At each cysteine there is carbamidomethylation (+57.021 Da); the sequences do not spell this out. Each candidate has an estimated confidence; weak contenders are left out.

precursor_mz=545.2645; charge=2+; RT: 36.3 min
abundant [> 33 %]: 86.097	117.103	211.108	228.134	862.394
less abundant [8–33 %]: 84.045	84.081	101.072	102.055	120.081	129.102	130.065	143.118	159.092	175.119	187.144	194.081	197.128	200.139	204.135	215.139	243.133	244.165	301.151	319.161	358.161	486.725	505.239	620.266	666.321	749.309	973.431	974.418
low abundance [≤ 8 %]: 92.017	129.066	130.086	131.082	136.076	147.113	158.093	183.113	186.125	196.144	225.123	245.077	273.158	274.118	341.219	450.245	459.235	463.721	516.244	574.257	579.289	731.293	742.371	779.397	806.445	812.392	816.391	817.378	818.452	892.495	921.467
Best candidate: VQLEDWS[Formyl]GK
Certainty: 90%
Competing matches: nothing close
Mods: formylation on S7
Precursor mass error: +0.6 ppm
Backbone bonds with an ion: 7 of 8
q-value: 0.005
Residues whose order the peaks leave open: V1-Q2
Peaks accounted for:
  86.097 imm L/I
  228.134 b2
  862.394 y7
  211.108 b2-17
  129.102 y1-18
  319.161 y3
  505.239 y4
  620.266 y5
  749.309 y6
  159.092 imm W
  204.135 y2
  215.139 internal LE-28
  301.151 y3-18
  84.081 imm K-17
  486.725 y8-18^2
  243.133 internal LE
  973.431 y8-17
  358.161 internal LED
  84.045 imm E-18
  101.072 imm Q
  102.055 imm E
  200.139 a2
  147.113 y1
  731.293 y6-18
  130.086 y1-17
  245.077 internal ED
  341.219 b3
  225.123 internal LE-18
  186.125 y2-18

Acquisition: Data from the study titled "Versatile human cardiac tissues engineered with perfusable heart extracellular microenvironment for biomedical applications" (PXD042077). Sample source (organism): Sus scrofa domesticus. Recorded for this sample: material: decellularized heart extracellular matrix hydrogel. The proteins were cleaved with trypsin. Spectra were acquired by HCD fragmentation; the instrument was Q Exactive HF.